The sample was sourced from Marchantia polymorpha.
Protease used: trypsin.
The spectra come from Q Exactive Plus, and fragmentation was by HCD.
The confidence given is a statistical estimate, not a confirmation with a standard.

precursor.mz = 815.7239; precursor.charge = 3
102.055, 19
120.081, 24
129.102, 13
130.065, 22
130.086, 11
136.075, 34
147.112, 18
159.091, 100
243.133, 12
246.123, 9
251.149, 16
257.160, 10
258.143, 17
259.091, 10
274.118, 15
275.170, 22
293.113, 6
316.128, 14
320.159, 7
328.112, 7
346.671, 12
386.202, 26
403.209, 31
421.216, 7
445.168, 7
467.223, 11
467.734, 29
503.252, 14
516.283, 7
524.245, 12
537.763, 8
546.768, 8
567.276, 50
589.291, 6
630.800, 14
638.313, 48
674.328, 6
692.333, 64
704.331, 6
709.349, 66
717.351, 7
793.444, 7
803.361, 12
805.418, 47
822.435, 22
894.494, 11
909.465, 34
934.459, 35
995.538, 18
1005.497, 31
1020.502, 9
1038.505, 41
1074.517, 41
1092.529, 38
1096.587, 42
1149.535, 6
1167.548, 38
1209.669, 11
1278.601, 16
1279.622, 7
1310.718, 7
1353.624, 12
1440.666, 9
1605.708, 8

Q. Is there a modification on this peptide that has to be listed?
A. No.

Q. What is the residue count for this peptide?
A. It has 22 residues.

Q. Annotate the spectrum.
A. 102.055 is immonium E, 129.102 is y1-H2O, 130.086 is y1-NH3, 136.075 is immonium Y, 147.112 is y1, 159.091 is immonium W, 243.133 is int. LE, 246.123 is int. SW-CO, 251.149 is b2, 257.160 is y2-H2O, 258.143 is y2-NH3, 259.091 is int. EE, 274.118 is int. SW, 275.170 is y2, 293.113 is int. YE, 316.128 is int. WE, 346.671 is b7++, 386.202 is y3-H2O, 403.209 is b8++, 445.168 is int. WEE, 467.223 is b4, 467.734 is b9++, 503.252 is b10++, 524.245 is b5, 537.763 is b11-H2O++, 546.768 is b11++, 567.276 is y4, 630.800 is b12-H2O++, 638.313 is y5, 674.328 is b7-H2O, 692.333 is b7, 704.331 is b13++, 709.349 is y6, 803.361 is b15-H2O++, 805.418 is b8, 822.435 is y7, 909.465 is y8, 934.459 is b9, 1005.497 is b10, 1020.502 is y9-H2O, 1038.505 is y9, 1074.517 is b11-H2O, 1092.529 is b11, 1149.535 is y10-H2O, 1167.548 is y10, 1278.601 is b12, 1353.624 is y11, 1440.666 is y12, 1605.708 is b15-H2O

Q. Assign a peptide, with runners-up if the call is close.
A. HLTDGPALEASWEESLAAYEQK
Conf.: confident, 99%